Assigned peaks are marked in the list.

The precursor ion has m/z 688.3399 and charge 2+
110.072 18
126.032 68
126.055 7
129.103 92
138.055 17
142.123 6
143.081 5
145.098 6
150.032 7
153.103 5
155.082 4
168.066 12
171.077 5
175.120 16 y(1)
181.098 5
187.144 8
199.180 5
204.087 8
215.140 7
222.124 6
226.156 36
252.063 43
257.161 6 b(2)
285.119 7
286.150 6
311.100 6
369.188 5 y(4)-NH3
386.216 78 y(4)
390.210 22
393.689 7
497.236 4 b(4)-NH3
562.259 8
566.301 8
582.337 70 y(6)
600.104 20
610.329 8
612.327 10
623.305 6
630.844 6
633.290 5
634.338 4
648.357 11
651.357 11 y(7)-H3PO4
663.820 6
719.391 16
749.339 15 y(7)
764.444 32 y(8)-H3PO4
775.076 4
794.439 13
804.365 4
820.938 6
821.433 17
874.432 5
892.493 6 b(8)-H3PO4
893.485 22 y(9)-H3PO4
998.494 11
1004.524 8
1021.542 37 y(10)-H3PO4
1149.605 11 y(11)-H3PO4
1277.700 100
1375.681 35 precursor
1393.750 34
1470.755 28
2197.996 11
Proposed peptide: KQQELS[+79.9663]PVPGGR
Match confidence: confident, 99%
Modifications: phosphorylation on S6 | Molecular formula: C55H95N18O21P | Precursor mass error: -0.3 ppm | Share of listed intensity explained: 31% | Bonds covered: 5 of 11 | Stretches of unproven order: K1-Q2, Q3-L5, P7-V8, P9-G11

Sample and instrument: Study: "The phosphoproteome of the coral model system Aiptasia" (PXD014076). The origin of the sample is Exaiptasia diaphana. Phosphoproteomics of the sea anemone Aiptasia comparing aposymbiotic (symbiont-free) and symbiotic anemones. Conditions of this sample: material: whole anemones; extract: TiO2 phosphopeptide enrichment after high pH fractionation. The peptides come from proteins digested with trypsin. The software merged each recognised isotope cluster into one peak at charge 1.